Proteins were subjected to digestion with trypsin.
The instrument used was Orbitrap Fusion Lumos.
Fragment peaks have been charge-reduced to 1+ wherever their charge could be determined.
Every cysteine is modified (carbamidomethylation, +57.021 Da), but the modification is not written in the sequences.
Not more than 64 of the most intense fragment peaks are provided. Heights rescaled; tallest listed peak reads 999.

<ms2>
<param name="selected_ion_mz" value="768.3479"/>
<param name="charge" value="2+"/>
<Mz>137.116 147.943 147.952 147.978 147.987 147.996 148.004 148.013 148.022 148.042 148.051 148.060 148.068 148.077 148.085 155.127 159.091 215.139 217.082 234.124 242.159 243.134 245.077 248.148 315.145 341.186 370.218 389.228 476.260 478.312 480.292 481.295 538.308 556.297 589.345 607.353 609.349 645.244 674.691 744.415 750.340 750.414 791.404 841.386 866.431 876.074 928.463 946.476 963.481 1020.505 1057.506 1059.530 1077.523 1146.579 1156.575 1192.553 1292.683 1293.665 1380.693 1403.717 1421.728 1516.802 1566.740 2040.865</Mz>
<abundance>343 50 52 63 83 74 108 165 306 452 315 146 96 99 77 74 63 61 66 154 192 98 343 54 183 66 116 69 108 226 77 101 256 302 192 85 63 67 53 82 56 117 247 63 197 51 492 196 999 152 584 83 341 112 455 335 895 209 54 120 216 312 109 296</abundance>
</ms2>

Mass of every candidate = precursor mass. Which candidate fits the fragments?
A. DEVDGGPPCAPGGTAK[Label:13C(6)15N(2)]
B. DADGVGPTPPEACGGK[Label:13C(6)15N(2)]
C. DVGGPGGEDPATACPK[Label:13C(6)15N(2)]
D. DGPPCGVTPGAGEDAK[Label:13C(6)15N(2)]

A
The b and y ion matches total 9 for A, 1 for B, 1 for C and 2 for D.

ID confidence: 0.99
Marked peaks: y1-H2O = 137.116, y1 = 155.127, a2 = 217.082, b2 = 245.077, y6 = 538.308, y7 = 609.349, y9 = 866.431, y10 = 963.481, y11 = 1020.505, y12 = 1077.523, y13 = 1192.553